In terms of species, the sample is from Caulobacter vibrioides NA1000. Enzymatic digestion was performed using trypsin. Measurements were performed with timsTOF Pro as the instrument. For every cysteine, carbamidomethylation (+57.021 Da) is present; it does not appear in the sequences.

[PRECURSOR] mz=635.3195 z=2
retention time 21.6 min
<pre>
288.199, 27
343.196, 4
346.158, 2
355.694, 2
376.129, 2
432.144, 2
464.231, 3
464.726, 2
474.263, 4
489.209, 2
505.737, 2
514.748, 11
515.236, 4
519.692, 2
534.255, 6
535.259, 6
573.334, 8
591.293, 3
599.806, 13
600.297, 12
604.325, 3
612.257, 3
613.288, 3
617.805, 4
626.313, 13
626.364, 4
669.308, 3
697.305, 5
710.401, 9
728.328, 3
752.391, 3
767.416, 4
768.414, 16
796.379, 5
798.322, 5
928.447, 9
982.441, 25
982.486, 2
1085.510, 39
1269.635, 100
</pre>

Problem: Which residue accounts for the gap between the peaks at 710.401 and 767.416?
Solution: The gap is 57.015, which matches glycine (G), residue mass 57.021.

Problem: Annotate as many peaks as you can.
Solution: y2+ at 288.199, y4+ at 474.263, y5+ at 573.334, y6+ at 710.401, y6++ at 355.694, y7+ at 767.416, y8++ at 464.231, y9++ at 514.748, y10+ at 1085.510, y11++ at 599.806, b4+ at 343.196, b7+ at 697.305, b8+ at 796.379, b10+ at 982.441, y9-H2O++ at 505.737, y10-H2O++ at 534.255, y11-NH3++ at 591.293, a7+ at 669.308, p-H2O++ at 626.313, p+ at 1269.635, int. GTCG at 376.129

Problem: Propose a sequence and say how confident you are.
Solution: ALGTCGHVADLR
Confidence in the match: 99%

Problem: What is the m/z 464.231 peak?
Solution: m/z 464.231 is assigned as y8++, that is, the last 8 residues (CGHVADLR), charge 2+.